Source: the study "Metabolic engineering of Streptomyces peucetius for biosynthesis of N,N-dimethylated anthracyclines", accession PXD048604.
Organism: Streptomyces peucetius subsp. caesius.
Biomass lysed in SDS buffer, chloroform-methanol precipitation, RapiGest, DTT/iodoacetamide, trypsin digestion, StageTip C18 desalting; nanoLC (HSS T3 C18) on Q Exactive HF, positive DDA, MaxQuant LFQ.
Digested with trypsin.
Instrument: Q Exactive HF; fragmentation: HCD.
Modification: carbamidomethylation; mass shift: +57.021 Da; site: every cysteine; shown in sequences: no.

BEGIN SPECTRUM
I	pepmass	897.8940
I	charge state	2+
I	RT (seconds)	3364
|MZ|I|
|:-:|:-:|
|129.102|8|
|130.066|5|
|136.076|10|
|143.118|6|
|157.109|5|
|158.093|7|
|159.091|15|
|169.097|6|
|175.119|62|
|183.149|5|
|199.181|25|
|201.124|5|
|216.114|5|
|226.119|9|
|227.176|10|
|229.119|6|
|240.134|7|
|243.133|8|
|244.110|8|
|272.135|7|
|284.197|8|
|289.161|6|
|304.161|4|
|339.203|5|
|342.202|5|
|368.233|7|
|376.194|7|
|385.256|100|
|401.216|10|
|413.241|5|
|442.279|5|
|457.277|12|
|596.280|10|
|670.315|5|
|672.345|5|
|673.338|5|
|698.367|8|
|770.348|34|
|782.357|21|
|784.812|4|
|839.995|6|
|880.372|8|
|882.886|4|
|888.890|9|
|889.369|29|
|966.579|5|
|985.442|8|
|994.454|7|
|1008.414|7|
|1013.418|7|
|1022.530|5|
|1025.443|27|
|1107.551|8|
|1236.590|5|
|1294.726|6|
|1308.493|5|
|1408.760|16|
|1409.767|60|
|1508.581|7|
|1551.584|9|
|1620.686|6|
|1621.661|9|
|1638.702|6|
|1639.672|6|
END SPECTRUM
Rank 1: ILGWYDNEWGYSNR plus a sodium ion in place of a proton (+21.982 Da), site not determined
Reliability: 0.90
Alternative assignments: none in contention
Annotation: 136.08 Imm-Y, 157.11 y1-18, 158.09 y1-17, 159.09 Imm-W, 175.12 y1, 199.18 a2, 216.11 int(GW-28), 227.18 b2, 244.11 int(GW), 272.14 y2-17, 284.20 b3, 289.16 y2, 376.19 y3, 596.28 y5, 770.35 b6, 782.36 y6, 784.81 y12^2, 888.89 precursor-18^2, 1008.41 y8-17, 1025.44 y8, 1308.49 y10-17, 1551.58 y12-17, 1620.69 b13